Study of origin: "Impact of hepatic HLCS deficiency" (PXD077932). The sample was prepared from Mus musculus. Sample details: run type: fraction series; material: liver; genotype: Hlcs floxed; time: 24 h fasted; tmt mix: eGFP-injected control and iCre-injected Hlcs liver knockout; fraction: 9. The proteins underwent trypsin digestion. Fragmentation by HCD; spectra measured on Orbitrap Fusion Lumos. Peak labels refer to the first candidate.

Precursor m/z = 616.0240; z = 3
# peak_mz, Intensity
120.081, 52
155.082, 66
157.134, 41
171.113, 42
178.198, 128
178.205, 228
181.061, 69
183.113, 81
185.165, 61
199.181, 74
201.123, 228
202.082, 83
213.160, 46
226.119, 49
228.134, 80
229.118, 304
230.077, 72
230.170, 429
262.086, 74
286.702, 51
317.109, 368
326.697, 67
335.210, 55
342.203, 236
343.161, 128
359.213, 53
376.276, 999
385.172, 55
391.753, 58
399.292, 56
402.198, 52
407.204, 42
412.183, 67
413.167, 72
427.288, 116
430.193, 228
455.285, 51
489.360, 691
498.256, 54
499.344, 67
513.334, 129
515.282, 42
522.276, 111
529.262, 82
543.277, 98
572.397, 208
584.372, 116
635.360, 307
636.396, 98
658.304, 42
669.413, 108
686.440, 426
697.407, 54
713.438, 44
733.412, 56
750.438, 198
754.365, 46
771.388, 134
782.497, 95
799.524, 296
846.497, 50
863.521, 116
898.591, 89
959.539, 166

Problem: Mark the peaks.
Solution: 201.123 = a2, 229.118 = b2, 230.170 = tag ion, 317.109 = SND internal, 342.203 = b3, 343.161 = NDL internal, 376.276 = y1, 430.193 = LSND internal, 455.285 = b4, 489.360 = y2, 572.397 = y3-64, 636.396 = y3, 686.440 = y4-64, 733.412 = y4-17, 750.438 = y4, 754.365 = b7-17, 771.388 = b7, 799.524 = y5-64, 846.497 = y5-17, 863.521 = y5, 898.591 = y6-64

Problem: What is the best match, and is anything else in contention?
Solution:
1. LDILSNDLVINM[Oxidation]LK[TMT6plex]	confident

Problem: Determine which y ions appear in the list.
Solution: y1, y2, y3, y4 and y5.

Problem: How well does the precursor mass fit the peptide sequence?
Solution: From the calculated m/z, 616.0234, an error of +0.9 ppm follows.